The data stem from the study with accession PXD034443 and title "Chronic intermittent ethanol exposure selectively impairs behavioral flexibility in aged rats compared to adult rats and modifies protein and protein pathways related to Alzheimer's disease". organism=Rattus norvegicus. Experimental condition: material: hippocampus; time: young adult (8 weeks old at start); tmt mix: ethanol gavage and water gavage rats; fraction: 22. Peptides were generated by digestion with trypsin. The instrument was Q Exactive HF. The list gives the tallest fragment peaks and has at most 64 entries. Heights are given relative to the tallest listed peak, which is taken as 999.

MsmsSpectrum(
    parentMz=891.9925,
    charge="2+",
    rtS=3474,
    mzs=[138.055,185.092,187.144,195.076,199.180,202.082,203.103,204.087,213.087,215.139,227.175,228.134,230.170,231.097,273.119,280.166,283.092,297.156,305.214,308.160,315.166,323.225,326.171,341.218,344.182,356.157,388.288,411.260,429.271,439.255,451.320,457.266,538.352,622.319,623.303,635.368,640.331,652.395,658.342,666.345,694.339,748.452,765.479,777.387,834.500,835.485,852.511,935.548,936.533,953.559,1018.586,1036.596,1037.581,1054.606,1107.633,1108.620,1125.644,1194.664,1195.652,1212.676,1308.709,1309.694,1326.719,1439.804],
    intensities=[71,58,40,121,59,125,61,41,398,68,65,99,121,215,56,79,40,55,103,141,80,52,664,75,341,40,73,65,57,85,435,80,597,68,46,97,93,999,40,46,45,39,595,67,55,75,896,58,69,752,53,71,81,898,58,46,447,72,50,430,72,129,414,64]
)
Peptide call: ETLLNSATTSLNSK(+304.21), probability 0.99
PTMs: a TMTpro tag on K14
Bond coverage: 12 of 13
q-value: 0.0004
Taxon: Rattus norvegicus
Stretches of unproven order: E1-T2
Assignments: 187.14 int(TL-CO), 199.18 int(LL-CO), 202.08 int(NS), 203.10 a(2), 213.09 b(2)-H2O, 215.14 int(TL), 227.18 int(LL), 228.13 int(LN), 231.10 b(2), 273.12 int(NSA), 297.16 int(LNS-H2O), 305.21 whole tag, 315.17 int(LNS), 326.17 b(3)-H2O, 341.22 int(LLN), 344.18 b(3), 429.27 a(4), 439.26 b(4)-H2O, 451.32 y(1), 457.27 b(4), 538.35 y(2), 635.37 y(3)-NH3, 640.33 b(6)-H2O, 652.40 y(3), 658.34 b(6), 748.45 y(4)-NH3, 765.48 y(4), 834.50 y(5)-H2O, 835.49 y(5)-NH3, 852.51 y(5), 935.55 y(6)-H2O, 936.53 y(6)-NH3, 953.56 y(6), 1036.60 y(7)-H2O, 1037.58 y(7)-NH3, 1054.61 y(7), 1107.63 y(8)-H2O, 1108.62 y(8)-NH3, 1125.64 y(8), 1194.66 y(9)-H2O, 1195.65 y(9)-NH3, 1212.68 y(9), 1308.71 y(10)-H2O, 1309.69 y(10)-NH3, 1326.72 y(10), 1439.80 y(11)